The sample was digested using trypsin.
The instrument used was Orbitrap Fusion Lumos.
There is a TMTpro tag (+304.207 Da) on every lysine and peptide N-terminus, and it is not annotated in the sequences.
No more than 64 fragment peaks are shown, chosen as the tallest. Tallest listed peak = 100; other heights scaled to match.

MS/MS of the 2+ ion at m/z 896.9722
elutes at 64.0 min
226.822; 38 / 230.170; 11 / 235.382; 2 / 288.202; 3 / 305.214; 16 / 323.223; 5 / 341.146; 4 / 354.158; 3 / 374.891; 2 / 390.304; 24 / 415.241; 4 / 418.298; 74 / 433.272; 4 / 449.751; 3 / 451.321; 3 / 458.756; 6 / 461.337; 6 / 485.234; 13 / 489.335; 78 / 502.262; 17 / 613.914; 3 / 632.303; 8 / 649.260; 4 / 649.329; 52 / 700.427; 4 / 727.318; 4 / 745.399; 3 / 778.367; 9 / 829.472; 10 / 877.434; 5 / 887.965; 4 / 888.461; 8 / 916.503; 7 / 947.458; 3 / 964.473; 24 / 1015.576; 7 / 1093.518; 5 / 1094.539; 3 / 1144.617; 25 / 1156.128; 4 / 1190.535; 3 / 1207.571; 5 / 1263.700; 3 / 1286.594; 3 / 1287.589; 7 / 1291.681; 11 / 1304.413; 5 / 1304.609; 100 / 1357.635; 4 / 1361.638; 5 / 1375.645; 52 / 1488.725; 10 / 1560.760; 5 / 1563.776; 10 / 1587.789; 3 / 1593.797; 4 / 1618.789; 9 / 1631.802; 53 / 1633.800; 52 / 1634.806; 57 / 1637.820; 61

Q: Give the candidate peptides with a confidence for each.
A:
#1 LAPNESVEFPTER, 99%

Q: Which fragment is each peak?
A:
ion	m/z
tag ion	305.214
internal-PNE	341.146
a1	390.304
b1	418.298
a2	461.337
y4-NH3	485.234
b2	489.335
y4	502.262
y5-NH3	632.303
y5	649.329
b4	700.427
y6	778.367
b5	829.472
y7	877.434
precursor-H2O²⁺	887.965
precursor-NH3²⁺	888.461
b6	916.503
y8	964.473
b7	1015.576
y9	1093.518
b8	1144.617
y10-NH3	1190.535
y11-H2O	1286.594
y11-NH3	1287.589
b9	1291.681
y11	1304.609
y12-H2O	1357.635
y12	1375.645

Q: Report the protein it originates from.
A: JmjC domain-containing protein (yxbC, Q6MH74), residues 163 to 175.

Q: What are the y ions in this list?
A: y4, y5, y6, y7, y8, y9, y11 and y12.

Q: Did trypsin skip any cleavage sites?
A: None.